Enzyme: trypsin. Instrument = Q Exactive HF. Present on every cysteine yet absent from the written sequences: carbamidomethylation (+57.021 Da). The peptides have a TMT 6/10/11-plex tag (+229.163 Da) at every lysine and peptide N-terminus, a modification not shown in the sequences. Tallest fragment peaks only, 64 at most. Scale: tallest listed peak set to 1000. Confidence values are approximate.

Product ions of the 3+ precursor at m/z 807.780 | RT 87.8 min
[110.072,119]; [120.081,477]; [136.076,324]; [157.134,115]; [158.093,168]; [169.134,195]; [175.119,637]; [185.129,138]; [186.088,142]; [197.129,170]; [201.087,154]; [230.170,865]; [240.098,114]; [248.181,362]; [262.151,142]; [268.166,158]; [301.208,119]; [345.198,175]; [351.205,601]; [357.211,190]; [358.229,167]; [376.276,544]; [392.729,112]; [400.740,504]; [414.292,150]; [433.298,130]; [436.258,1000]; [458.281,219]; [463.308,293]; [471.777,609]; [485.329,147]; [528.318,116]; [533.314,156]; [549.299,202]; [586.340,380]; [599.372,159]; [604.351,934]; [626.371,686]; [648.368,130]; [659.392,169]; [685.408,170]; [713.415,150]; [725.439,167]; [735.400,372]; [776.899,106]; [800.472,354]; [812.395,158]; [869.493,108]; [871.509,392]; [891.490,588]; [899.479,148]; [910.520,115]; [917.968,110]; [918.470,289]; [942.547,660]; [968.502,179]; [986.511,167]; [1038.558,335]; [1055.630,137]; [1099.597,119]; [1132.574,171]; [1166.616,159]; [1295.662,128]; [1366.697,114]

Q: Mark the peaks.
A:
- 120.081: Imm-F
- 158.093: y1-NH3
- 175.119: y1
- 230.170: intact tag
- 262.151: y2
- 268.166: int APV
- 533.314: b3
- 549.299: y5
- 586.340: b4-H2O
- 604.351: b4
- 648.368: y6
- 735.400: y7
- 800.472: b6
- 871.509: b7
- 891.490: y9
- 942.547: b8
- 1038.558: y10
- 1055.630: b9
- 1166.616: y11
- 1295.662: y12
- 1366.697: y13

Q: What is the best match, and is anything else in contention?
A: TTTAPVAALAEQFGVSVSTVSR (99%)

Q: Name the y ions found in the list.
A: y1, y2, y5, y6, y7, y9, y10, y11, y12 and y13.

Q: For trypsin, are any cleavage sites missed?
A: There are none.

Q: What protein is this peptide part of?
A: Transposase (Synpcc7942_0395, Q31R92), residues 20 to 41 (other genes whose proteins hold it: 1).